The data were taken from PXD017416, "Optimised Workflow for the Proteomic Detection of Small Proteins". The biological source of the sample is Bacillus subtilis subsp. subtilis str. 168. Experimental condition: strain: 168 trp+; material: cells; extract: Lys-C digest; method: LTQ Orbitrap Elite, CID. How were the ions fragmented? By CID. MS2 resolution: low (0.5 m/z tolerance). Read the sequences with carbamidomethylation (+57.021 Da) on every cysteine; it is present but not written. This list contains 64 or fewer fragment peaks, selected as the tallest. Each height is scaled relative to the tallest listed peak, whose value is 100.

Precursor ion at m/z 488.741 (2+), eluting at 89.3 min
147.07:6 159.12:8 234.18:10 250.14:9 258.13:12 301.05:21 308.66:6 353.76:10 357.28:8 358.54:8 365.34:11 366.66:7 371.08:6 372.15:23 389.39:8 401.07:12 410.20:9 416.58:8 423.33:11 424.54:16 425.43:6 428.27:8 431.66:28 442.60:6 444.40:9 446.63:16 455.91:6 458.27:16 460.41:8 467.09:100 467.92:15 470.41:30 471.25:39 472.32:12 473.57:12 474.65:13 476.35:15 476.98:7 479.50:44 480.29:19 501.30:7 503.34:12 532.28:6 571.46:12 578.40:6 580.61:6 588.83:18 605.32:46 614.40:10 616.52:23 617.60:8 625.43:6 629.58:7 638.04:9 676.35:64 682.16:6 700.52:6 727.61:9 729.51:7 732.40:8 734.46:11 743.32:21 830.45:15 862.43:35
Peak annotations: y1 (147.07), y2 (234.18), y4 (476.35), y5 (605.32), y6 (676.35), y7 (862.43), b2 (301.05), b3 (372.15), b4 (501.30), b6 (743.32), b7 (830.45), y4-H2O (458.27), precursor-H2O(2+) (479.50), imm(W) (159.12)
ID: [Carbamyl]-AWAEELSK (0.85)
Mods: carbamylation on the N-terminus | Calculated mass: 975.4662 Da | Matched intensity: 34% | Bond coverage: 6 of 7 | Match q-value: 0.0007 | Source protein: General stress protein 14 (ywrO, P80871) | Species: Bacillus subtilis | Neutral mass: 975.467 Da